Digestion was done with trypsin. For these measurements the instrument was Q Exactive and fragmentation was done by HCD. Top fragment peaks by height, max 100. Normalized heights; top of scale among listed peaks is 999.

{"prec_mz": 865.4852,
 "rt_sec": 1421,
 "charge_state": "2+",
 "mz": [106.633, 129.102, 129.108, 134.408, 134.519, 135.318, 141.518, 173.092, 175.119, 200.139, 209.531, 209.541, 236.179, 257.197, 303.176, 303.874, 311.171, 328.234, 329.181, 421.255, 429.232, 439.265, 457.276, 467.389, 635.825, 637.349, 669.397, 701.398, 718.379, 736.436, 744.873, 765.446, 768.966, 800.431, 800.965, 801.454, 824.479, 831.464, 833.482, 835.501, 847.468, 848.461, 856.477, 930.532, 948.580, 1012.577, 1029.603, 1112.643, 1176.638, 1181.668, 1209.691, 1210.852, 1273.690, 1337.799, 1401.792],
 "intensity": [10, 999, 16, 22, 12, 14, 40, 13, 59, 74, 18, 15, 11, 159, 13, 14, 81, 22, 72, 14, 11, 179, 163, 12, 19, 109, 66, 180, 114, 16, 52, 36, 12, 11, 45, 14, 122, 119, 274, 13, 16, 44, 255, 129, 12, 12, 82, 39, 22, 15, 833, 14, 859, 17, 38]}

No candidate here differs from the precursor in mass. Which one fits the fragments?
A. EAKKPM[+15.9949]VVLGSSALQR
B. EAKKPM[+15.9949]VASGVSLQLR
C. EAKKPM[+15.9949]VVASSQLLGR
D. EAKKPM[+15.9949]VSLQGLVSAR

Candidate A, EAKKPM[+15.9949]VVLGSSALQR.

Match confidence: 99%
Peak labels: y1 +R (175.119); y2 +Q (303.176); y7 (718.379); y8 +L (831.464); y9 +V (930.532); y10 +V (1029.603); y11 +M[+15.9949] (1176.638); y12 +P (1273.690); y12++ (637.349); y13 +K (1401.792); y13++ (701.398); y14++ +K (765.446); y15++ +A (800.965); b3 +EAK (329.181); b4 +K (457.276); b7 +PM[+15.9949]V (800.431); b9 +VL (1012.577); y11-CH4SO (1112.643); y12-CH4SO (1209.691); y13-CH4SO++ (669.397); y15-CH4SO++ (768.966); b3-H2O (311.171); b4-H2O (439.265); b7-CH4SO (736.436); b8-CH4SO (835.501); b9-CH4SO (948.580); a2 (173.092); prec-CH4SO++ (833.482); prec-H2O++ (856.477); int AK (200.139); int KK (257.197); int AKK (328.234)